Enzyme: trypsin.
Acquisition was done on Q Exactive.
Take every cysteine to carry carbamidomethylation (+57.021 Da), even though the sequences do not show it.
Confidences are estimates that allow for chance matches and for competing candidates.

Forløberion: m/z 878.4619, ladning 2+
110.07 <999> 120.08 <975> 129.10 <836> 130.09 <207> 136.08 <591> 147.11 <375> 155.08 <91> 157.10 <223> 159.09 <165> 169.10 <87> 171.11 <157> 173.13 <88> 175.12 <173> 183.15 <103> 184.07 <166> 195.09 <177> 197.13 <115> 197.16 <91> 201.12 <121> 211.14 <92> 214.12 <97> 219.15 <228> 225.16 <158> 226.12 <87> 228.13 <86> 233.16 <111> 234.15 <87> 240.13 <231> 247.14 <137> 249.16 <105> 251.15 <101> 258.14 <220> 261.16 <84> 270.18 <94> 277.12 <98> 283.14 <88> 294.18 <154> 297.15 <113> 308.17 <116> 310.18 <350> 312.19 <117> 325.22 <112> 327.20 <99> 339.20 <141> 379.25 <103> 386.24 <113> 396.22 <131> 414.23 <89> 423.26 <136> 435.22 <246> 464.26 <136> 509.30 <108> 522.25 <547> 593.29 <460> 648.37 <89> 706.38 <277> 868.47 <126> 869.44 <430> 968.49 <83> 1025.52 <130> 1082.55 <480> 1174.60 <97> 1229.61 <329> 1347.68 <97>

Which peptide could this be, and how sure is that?
GVLGSLFGGVYLASGGSSK
Probability: 0.99
Other candidates: -

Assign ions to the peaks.
m/z 147.11: y1 +K
m/z 234.15: y2 +S
m/z 435.22: y5 +GGS
m/z 522.25: y6 +S
m/z 593.29: y7 +A
m/z 706.38: y8 +L
m/z 869.44: y9 +Y
m/z 968.49: y10 +V
m/z 1025.52: y11 +G
m/z 1082.55: y12 +G
m/z 1229.61: y13 +F
m/z 157.10: b2 +GV
m/z 270.18: b3 +L
m/z 327.20: b4 +G
m/z 414.23: b5 +S
m/z 130.09: y1-NH3
m/z 396.22: b5-H2O
m/z 509.30: b6-H2O
m/z 129.10: a2
m/z 386.24: a5
m/z 171.11: LG internal
m/z 173.13: SL-CO internal
m/z 201.12: SL internal
m/z 214.12: GGV internal
m/z 233.16: LF-CO internal
m/z 240.13: LGS-H2O internal
m/z 258.14: LGS internal
m/z 261.16: LF internal
m/z 120.08: immonium F
m/z 136.08: immonium Y